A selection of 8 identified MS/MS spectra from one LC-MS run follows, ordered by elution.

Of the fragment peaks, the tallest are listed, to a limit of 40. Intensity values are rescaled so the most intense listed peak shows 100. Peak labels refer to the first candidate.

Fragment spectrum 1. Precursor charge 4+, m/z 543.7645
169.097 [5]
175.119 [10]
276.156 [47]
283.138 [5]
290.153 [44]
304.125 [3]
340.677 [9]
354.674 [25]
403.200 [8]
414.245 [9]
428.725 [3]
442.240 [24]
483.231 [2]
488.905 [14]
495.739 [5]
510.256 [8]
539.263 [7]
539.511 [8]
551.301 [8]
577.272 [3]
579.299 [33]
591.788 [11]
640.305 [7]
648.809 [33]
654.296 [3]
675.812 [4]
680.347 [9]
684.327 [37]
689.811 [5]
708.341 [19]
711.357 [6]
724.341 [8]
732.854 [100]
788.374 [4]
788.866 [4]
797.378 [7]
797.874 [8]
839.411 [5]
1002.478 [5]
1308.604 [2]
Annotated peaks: [(169.097, "PA internal"), (175.119, "y1"), (283.138, "PAN internal"), (290.153, "b5^2"), (354.674, "b6^2"), (403.200, "b7^2"), (414.245, "a4"), (428.725, "y6^2"), (442.240, "b4"), (483.231, "YYR internal"), (488.905, "y11^3"), (495.739, "b9^2"), (510.256, "y7^2"), (539.263, "p-H2O^4"), (539.511, "p-NH3^4"), (551.301, "a5"), (577.272, "b10^2"), (579.299, "b5"), (591.788, "y8^2"), (648.809, "y9^2"), (675.812, "y10-NH3^2"), (680.347, "a6"), (684.327, "y10^2"), (708.341, "b6"), (711.357, "y5-NH3"), (724.341, "y11-NH3^2"), (732.854, "y11^2"), (788.374, "b7-NH3"), (788.866, "y12-NH3^2"), (797.378, "y12^2"), (797.874, "y12^2 13C"), (839.411, "y6-NH3"), (1002.478, "y7-NH3")]
Putative peptide: DRGLHEPANYYQAYYRR
P(correct): 99%

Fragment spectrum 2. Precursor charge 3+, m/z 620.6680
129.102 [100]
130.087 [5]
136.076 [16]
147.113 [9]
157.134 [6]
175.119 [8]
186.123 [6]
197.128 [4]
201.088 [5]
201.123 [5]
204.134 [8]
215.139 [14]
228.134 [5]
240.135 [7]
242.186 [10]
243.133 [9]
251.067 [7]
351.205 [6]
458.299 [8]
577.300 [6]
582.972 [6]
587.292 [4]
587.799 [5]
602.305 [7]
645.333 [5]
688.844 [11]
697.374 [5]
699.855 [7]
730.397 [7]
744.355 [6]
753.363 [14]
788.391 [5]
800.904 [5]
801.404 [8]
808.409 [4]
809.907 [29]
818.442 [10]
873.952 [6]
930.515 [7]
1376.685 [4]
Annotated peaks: [(129.102, "y1-H2O"), (130.087, "y1-NH3"), (147.113, "y1"), (186.123, "y2-H2O"), (204.134, "y2"), (242.186, "b2"), (351.205, "y3"), (582.972, "y15^3"), (602.305, "y5"), (645.333, "y11^2"), (688.844, "y12^2"), (730.397, "y6"), (744.355, "y13-H2O^2"), (753.363, "y13^2"), (800.904, "y14-H2O^2"), (801.404, "y14-H2O^2 13C"), (809.907, "y14^2"), (873.952, "y15^2"), (930.515, "y8"), (1376.685, "y12")]
Putative peptide: LKLESTEESLKNHFGK
P(correct): 99%

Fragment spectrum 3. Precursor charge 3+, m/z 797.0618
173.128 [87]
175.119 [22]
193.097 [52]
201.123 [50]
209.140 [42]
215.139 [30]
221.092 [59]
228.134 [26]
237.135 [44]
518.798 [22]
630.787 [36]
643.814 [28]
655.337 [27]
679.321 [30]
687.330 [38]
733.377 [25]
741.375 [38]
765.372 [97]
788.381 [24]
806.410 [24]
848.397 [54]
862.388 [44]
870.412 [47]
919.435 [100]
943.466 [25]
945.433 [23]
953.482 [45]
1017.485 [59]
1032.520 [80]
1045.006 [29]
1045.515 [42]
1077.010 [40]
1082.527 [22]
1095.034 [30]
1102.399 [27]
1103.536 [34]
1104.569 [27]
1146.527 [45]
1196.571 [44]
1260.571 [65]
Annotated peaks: [(173.128, "a2"), (201.123, "b2"), (643.814, "b11^2"), (679.321, "b12^2"), (733.377, "y6"), (788.381, "y14^2"), (848.397, "y7"), (919.435, "y8"), (943.466, "b8"), (1032.520, "y9"), (1095.034, "y19^2"), (1103.536, "y10")]
Putative peptide: SLEDKLQETNQALADEEEKAK
P(correct): 90%
Likely interfering peptide: GYLNEFEQM(ox)YRK (2+, m/z 797.37): b2 221.092, y5 741.375, y6 870.412, y7 1017.485, y8 1146.527, y9 1260.571

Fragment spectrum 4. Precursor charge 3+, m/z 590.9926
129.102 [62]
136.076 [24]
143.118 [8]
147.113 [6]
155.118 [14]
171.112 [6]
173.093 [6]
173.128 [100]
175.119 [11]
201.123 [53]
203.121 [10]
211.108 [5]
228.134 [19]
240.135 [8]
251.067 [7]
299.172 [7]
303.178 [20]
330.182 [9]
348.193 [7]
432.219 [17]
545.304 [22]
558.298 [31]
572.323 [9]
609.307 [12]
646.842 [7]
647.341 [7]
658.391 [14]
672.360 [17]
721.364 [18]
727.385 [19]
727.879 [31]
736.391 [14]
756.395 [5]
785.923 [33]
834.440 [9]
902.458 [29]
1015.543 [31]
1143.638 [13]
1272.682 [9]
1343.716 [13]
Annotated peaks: [(173.128, "a2"), (175.119, "y1"), (201.123, "b2"), (228.134, "VQ internal"), (299.172, "VQA internal"), (303.178, "y2"), (432.219, "y3"), (545.304, "y4"), (572.323, "y9^2"), (658.391, "y5"), (672.360, "y11^2"), (727.385, "y12-H2O^2"), (727.879, "y12-NH3^2"), (736.391, "y12^2"), (785.923, "y13^2"), (902.458, "y7"), (1015.543, "y8"), (1143.638, "y9"), (1272.682, "y10"), (1343.716, "y11")]
Putative peptide: TVVQAEKLDELLEQR
P(correct): 99%

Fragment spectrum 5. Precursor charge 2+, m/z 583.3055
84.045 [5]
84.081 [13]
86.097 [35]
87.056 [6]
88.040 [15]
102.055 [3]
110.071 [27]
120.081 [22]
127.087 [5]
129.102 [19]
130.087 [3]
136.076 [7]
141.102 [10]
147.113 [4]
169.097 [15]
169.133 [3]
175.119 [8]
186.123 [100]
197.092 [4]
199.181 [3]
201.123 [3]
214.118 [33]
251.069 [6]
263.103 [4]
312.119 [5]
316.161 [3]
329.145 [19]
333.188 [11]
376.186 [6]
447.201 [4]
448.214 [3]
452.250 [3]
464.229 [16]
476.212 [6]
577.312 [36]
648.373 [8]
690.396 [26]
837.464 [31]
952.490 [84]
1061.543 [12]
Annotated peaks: [(86.097, "immonium L/I"), (87.056, "a1"), (88.040, "immonium D"), (120.081, "immonium F"), (175.119, "y1"), (186.123, "a2"), (197.092, "b2-NH3"), (214.118, "b2"), (263.103, "DF internal"), (312.119, "b3-NH3"), (316.161, "y3-NH3"), (329.145, "b3"), (333.188, "y3"), (376.186, "DFI internal"), (447.201, "y4-NH3"), (464.229, "y4"), (476.212, "b4"), (577.312, "y5"), (690.396, "y6"), (837.464, "y7"), (952.490, "y8")]
Putative peptide: NVDFIIMGTR
P(correct): 99%

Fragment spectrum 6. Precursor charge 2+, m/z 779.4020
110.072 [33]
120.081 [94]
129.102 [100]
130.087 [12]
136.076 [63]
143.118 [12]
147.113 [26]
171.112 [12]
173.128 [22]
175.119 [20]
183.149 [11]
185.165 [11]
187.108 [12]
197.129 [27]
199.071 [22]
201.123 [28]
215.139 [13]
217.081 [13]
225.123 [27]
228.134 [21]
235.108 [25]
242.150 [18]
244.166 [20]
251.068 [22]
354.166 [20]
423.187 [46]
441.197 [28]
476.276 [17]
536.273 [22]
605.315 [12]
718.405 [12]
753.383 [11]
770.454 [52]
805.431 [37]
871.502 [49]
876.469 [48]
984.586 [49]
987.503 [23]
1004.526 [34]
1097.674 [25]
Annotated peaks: [(129.102, "y1-H2O"), (130.087, "y1-NH3"), (147.113, "y1"), (197.129, "a2"), (225.123, "b2"), (354.166, "b3"), (423.187, "b4-H2O"), (441.197, "b4"), (476.276, "y4"), (536.273, "b5-H2O"), (605.315, "y5"), (718.405, "y6"), (753.383, "b7"), (805.431, "y7"), (876.469, "y8"), (987.503, "y9-NH3"), (1004.526, "y9")]
Putative peptide: (pyro)-QLESLQASLETEVK
P(correct): 99%

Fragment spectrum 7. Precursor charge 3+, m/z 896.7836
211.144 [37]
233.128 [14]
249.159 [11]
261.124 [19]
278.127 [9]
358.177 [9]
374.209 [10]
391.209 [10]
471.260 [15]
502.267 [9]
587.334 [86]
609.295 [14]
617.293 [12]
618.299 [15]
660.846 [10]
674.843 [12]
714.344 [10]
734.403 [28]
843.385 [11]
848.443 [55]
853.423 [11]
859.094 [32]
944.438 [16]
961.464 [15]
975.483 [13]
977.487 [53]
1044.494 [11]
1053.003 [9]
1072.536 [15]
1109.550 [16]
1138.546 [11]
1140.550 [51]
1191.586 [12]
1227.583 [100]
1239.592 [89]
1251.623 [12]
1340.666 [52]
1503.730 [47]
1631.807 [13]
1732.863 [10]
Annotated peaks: [(211.144, "b2"), (233.128, "PY-CO internal"), (261.124, "PY internal"), (278.127, "y2"), (358.177, "PPY internal"), (374.209, "PYL internal"), (391.209, "y3"), (471.260, "b4"), (502.267, "PYLQ internal"), (587.334, "y5"), (617.293, "PYLQD internal"), (674.843, "b11^2"), (714.344, "PPYLQD internal"), (734.403, "y6"), (848.443, "y7"), (859.094, "y21^3"), (977.487, "y8"), (1044.494, "y17-NH3^2"), (1053.003, "y17^2"), (1109.550, "y18^2"), (1140.550, "y9"), (1227.583, "y10"), (1340.666, "y11"), (1503.730, "y12"), (1732.863, "y14")]
Putative peptide: LPPYLQDETKYLSYENFPVLCR
P(correct): 90%

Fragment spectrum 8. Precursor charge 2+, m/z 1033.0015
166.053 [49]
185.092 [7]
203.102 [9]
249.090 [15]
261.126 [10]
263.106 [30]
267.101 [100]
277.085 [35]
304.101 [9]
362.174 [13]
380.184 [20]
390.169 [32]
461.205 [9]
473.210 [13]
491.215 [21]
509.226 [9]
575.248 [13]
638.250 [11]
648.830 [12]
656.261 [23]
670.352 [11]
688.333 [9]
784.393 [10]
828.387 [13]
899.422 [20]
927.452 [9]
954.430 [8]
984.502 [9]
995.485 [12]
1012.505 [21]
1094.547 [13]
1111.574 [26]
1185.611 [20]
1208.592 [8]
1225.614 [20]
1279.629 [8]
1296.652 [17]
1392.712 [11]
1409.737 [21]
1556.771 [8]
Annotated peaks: [(166.053, "y1"), (203.102, "y2-CH4SO"), (249.090, "y2-H2O"), (261.126, "IM(ox) internal"), (267.101, "y2"), (277.085, "M(ox)E internal"), (362.174, "y3-H2O"), (380.184, "y3"), (390.169, "IM(ox)E internal"), (461.205, "AIM(ox)E internal"), (491.215, "y4-H2O"), (509.226, "y4"), (638.250, "y5-H2O"), (648.830, "b12^2"), (656.261, "y5"), (670.352, "b6"), (784.393, "b7"), (899.422, "b8"), (954.430, "y8"), (995.485, "b9-NH3"), (1012.505, "b9"), (1094.547, "b10-NH3"), (1111.574, "b10"), (1208.592, "b11-NH3"), (1225.614, "b11"), (1279.629, "b12-NH3"), (1296.652, "b12"), (1392.712, "b13-NH3"), (1409.737, "b13"), (1556.771, "b14")]
Putative peptide: ALKNNENDIVNAIM(ox)ELTM(ox)
P(correct): 99%

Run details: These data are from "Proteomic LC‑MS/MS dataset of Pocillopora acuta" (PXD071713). Species: Pocillopora acuta. Conditions of this sample: material: whole larvae (pool of 10); time: planula larva. Peptides were generated by digestion with trypsin. The measurements used Q Exactive HF as the mass spectrometer and HCD for fragmentation.